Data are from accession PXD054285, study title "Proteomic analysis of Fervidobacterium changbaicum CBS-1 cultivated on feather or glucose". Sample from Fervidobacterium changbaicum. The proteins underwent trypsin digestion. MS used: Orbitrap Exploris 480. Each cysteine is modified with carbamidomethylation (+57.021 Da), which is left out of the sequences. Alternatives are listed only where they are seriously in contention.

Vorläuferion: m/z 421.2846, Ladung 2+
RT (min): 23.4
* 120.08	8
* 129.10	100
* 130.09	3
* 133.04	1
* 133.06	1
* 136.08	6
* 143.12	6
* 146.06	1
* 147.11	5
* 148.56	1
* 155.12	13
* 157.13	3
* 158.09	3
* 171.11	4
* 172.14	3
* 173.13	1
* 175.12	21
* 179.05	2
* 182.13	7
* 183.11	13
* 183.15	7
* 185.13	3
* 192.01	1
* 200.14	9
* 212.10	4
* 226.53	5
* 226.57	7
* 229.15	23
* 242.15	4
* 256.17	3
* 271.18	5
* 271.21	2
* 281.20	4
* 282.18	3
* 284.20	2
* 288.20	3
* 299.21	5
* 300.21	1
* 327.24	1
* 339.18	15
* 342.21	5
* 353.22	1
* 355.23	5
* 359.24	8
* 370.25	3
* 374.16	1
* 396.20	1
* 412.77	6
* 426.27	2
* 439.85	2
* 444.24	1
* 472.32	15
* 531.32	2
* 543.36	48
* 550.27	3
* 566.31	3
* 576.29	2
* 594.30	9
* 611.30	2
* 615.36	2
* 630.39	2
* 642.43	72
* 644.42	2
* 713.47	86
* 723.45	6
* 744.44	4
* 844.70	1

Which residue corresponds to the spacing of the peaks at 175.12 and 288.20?
They sit 113.08 apart, and that matches leucine or isoleucine (L/I) (residue mass 113.08).

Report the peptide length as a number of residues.
It has 8 residues.

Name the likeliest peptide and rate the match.
KAVAIAIR
Match probability: 99%

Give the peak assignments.
175.12 is y(1), 288.20 is y(2), 359.24 is y(3), 472.32 is y(4), 543.36 is y(5), 642.43 is y(6), 713.47 is y(7), 200.14 is b(2), 299.21 is b(3), 370.25 is b(4), 158.09 is y(1)-NH3, 271.18 is y(2)-NH3, 342.21 is y(3)-NH3, 182.13 is b(2)-H2O, 183.11 is b(2)-NH3, 281.20 is b(3)-H2O, 282.18 is b(3)-NH3, 353.22 is b(4)-NH3, 172.14 is a(2), 271.21 is a(3), 412.77 is precursor-NH3++, 143.12 is int(AV-CO), 157.13 is int(AI-CO), 171.11 is int(AV), 185.13 is int(AI), 242.15 is int(AVA), 256.17 is int(AIA), 284.20 is int(VAI), 355.23 is int(AVAI)

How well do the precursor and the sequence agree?
Theory gives m/z 421.2845; the error is then +0.1 ppm.

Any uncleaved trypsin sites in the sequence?
1, on the C-terminal side of K1.

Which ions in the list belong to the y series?
y1, y2, y3, y4, y5, y6 and y7.

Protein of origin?
ATP-dependent protease ATPase subunit HslU (hslU, A0ABX5QTI0), residues 34 to 41.